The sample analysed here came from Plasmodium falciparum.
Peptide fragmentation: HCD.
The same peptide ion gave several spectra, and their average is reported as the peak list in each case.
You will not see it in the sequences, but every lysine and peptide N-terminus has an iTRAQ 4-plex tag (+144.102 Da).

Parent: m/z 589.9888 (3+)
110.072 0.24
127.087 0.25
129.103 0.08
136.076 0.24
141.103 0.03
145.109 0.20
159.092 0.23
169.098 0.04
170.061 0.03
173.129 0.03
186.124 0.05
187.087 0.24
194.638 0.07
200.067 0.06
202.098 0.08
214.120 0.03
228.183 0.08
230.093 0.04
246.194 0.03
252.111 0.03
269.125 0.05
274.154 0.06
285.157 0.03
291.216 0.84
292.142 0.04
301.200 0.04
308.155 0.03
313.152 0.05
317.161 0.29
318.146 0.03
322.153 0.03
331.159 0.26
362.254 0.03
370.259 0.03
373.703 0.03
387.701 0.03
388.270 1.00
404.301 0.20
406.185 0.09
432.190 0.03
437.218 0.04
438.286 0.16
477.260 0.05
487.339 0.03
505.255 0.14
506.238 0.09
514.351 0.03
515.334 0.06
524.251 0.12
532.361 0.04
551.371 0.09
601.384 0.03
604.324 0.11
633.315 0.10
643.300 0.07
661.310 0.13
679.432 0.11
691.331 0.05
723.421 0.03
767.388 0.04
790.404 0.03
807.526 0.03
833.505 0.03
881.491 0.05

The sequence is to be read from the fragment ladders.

Precursor: m/z 589.9888; charge: 3+; neutral mass: 1766.945 Da.

y series, read from the C-terminus, beginning at water plus a proton (19.018):
y1 291.216: +272.198 = K(+144.10)
y2 438.286: +147.070 = F
y3 551.371: +113.085 = L/I
y5 723.421: +172.050 = a gap, perhaps D + G
y7 881.491: +158.070 = a gap, perhaps A + S, or G + T
Final y -> MH+: 886.46 = a stretch of undetermined residues

b-ion ladder, read starting at the N-terminus, from a single proton (1.007):
b1 274.154: +273.147 = E with the terminal +144.10
b2 437.218: +163.064 = Y
b3 524.251: +87.033 = S
b4 661.310: +137.059 = H

Between the cleavages of b 661.310 and y 881.491, by the precursor mass: 226.16 = tentatively L/I + L/I

Putting the steps together: EYSH[226.16][158.070][172.050]LFK. This is not a full sequence. Mass does not tell L from I, so L stands for either.

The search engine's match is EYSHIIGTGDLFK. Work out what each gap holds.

226.16: II, 226.168 by calculation
158.070: GT, 158.069 by calculation
172.050: GD, 172.048 by calculation
The whole peptide comes to 1766.945 Da, against 1766.945 measured.

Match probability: 99%
Fragment annotation:
- immonium H, 110.072
- immonium Y, 136.076
- tag ion, 145.109
- b1, 274.154
- y1, 291.216
- b4-H2O^2+, 322.153
- b4^2+, 331.159
- b5^2+, 387.701
- b2, 437.218
- y2, 438.286
- b3-H2O, 506.238
- b3, 524.251
- y3, 551.371
- a4, 633.315
- b4-H2O, 643.300
- b4, 661.310
- y5, 723.421
- y7, 881.491